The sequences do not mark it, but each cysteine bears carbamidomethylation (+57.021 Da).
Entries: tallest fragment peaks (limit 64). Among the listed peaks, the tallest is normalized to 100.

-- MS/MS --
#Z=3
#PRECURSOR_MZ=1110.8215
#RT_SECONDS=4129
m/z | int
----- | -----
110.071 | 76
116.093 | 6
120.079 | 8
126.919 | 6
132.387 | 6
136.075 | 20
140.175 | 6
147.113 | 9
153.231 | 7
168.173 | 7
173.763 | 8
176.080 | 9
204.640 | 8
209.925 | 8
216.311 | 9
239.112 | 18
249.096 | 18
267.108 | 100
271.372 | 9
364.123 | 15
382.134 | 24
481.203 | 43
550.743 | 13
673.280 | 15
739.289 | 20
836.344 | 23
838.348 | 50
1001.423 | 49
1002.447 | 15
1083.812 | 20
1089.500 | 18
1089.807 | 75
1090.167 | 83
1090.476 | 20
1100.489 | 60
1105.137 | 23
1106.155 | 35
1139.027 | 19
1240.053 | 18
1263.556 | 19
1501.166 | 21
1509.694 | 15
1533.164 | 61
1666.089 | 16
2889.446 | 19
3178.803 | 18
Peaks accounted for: y(1) +K = 147.113 | y(5) = 673.280 | y(6) +Y = 836.344 | b(2) +HE = 267.108 | b(3) +D = 382.134 | b(4) +V = 481.203 | b(6) +EE = 739.289 | b(7) +V = 838.348 | b(8) +Y = 1001.423 | b(9) +V = 1100.489 | b(9) 2+ = 550.743 | b(10) +Y = 1263.556 | b(19) 2+ = 1139.027 | b(2)-H2O = 249.096 | b(3)-H2O = 364.123 | a(2) = 239.112 | precursor-NH3 3+ = 1105.137 | imm(H) = 110.071 | imm(F) = 120.079 | imm(Y) = 136.075
Hits: {"HEDVEEVYVYLMHNGNTVFSMYSYEM[Oxidation]K": "90%"}
Chemical formula: C148H212N34O48S3
Calculated monoisotopic mass: 3329.4355 Da
Precursor error: +2.1 ppm
Matched intensity: 54%
Cleavages seen: 12 of 26
Organism: Homo sapiens
Neutral mass: 3329.443 Da

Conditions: Sampled organism(s): Homo sapiens. Proteolytic enzyme: trypsin. Ion dissociation was performed by HCD.